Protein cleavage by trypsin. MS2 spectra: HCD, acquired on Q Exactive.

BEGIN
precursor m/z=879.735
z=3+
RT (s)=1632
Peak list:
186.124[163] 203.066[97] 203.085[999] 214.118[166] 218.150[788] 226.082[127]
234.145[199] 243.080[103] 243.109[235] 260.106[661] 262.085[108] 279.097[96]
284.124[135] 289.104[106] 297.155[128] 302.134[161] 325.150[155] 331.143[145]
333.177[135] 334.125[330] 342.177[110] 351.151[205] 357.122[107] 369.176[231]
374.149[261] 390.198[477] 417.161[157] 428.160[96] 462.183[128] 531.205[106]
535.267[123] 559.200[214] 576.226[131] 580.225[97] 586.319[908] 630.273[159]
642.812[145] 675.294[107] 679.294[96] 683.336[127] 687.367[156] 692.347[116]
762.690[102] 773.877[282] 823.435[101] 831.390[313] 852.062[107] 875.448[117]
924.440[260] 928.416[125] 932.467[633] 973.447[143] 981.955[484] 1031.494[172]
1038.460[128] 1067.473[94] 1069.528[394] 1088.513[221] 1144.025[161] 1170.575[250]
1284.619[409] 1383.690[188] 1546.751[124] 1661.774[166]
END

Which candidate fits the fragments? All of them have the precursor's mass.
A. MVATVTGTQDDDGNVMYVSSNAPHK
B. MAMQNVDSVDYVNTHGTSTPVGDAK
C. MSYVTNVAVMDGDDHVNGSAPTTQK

Answer: B
b and y ions that find a matching peak: 0 for A, 27 for B and 0 for C.

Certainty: firm
Assigned peaks: b2 = 203.085 | y6 = 586.319 | y2 = 218.150 | internal MQ = 260.106 | y10 = 932.467 | y19++ = 981.955 | y4 = 390.198 | y13 = 1284.619 | y11 = 1069.528 | b3 = 334.125 | y16++ = 831.390 | y15++ = 773.877 | internal MQN = 374.149 | y18++ = 924.440 | y12 = 1170.575 | internal QN = 243.109 | internal PVGD = 369.176 | y21++ = 1088.513 | b5-NH3 = 559.200 | y14 = 1383.690 | y20++ = 1031.494 | y16 = 1661.774 | internal NV = 214.118 | internal NV-CO = 186.124 | internal VDS = 302.134 | internal DSVD = 417.161 | y7 = 687.367 | internal AMQ = 331.143 | y13++ = 642.812 | y19-NH3++ = 973.447 | y3 = 333.177 | internal VDS-H2O = 284.124 | b5 = 576.226 | b4 = 462.183 | y14-H2O++ = 683.336 | y15 = 1546.751 | y11++ = 535.267 | y9 = 875.448 | y14++ = 692.347 | internal QNV = 342.177 | b6 = 675.294 | internal DS = 203.066 | internal DY = 279.097